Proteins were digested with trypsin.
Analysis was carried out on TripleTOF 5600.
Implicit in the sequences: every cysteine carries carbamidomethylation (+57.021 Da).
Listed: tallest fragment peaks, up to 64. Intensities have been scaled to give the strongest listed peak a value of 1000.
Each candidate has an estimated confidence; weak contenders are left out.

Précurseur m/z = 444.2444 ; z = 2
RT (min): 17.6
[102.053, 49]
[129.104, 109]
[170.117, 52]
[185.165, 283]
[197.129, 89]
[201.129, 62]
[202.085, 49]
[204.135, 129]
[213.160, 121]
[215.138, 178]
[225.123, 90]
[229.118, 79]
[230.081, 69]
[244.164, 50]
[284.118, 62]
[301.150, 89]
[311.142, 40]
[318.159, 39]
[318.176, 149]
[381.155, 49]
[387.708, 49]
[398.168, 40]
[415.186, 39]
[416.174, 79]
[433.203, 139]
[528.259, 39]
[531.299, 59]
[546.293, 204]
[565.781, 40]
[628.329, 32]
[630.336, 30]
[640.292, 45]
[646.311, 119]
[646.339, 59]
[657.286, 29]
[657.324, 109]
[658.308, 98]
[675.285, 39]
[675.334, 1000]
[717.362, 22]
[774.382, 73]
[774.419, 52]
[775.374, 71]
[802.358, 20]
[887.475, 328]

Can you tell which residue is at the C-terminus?
Lysine (K)

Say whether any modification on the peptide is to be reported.
No, none.

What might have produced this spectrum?
LVEIDNGK
Confidence: 0.99
Competing matches: none found

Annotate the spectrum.
* 129.104 = y(1)-H2O+
* 185.165 = a(2)+
* 204.135 = y(2)+
* 213.160 = b(2)+
* 229.118 = int VE
* 301.150 = y(3)-NH3+
* 318.176 = y(3)+
* 387.708 = y(7)++
* 415.186 = y(4)-H2O+
* 416.174 = y(4)-NH3+
* 433.203 = y(4)+
* 546.293 = y(5)+
* 657.324 = y(6)-H2O+
* 658.308 = y(6)-NH3+
* 675.334 = y(6)+

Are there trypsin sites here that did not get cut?
No, none.